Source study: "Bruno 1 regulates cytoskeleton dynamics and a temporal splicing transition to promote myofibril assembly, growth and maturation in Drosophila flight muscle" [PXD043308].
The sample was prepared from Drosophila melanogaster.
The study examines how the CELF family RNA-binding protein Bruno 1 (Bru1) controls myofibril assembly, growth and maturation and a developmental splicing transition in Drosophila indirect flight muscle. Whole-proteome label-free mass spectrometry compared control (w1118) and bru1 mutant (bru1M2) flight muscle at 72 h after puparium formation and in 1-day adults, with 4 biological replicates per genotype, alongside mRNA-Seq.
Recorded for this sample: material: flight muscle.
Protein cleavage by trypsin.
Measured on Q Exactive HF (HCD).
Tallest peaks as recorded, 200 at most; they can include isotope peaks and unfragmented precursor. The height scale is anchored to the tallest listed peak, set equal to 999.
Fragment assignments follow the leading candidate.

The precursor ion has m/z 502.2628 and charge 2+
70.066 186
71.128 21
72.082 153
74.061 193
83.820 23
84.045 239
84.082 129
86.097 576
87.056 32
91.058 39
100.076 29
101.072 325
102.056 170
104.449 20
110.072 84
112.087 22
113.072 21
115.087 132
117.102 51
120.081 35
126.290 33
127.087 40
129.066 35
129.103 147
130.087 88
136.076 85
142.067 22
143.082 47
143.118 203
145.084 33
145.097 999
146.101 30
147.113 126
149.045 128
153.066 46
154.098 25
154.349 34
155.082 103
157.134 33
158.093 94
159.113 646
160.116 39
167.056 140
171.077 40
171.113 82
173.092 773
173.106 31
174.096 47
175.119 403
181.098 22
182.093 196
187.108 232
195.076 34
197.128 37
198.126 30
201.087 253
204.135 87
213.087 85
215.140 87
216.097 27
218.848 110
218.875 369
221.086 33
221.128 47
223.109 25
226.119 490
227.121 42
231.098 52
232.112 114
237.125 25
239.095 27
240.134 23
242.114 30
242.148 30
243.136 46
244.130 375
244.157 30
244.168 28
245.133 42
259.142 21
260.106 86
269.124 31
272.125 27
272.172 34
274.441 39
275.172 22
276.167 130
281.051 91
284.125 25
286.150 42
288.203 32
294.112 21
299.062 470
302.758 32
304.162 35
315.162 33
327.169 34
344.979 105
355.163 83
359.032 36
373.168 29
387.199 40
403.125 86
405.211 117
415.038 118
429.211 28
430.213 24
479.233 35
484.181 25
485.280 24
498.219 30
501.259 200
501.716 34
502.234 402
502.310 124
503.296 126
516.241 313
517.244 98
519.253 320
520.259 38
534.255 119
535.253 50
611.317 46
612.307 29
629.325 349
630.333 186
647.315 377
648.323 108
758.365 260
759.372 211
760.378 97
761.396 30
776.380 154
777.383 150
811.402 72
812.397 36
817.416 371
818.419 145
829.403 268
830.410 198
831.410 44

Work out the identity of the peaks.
[(175.12, "y1"), (276.17, "y2"), (405.21, "y3"), (519.25, "y5"), (647.32, "y6"), (817.42, "y8"), (187.11, "b2"), (244.13, "b3"), (829.40, "b9"), (158.09, "y1-NH3"), (259.14, "y2-NH3"), (387.20, "y3-H2O"), (226.12, "b3-H2O"), (811.40, "b9-H2O"), (159.11, "a2"), (72.08, "imm. V"), (74.06, "imm. T"), (84.05, "imm. E-H2O"), (86.10, "imm. L/I"), (101.07, "imm. Q"), (102.06, "imm. E"), (112.09, "imm. R-NH3"), (160.12, "a2 13C"), (227.12, "b3-H2O 13C"), (245.13, "b3 13C"), (520.26, "y5 13C"), (648.32, "y6 13C"), (818.42, "y8 13C"), (830.41, "b9 13C"), (831.41, "b9 13C2")]

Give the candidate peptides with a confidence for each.
  SVGLQGGETR [99%]

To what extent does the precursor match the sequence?
The calculated m/z is 502.2620, so the error is +1.6 ppm.

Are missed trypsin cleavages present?
None.

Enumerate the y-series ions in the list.
y1, y2, y3, y5, y6 and y8.

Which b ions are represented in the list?
b2, b3 and b9.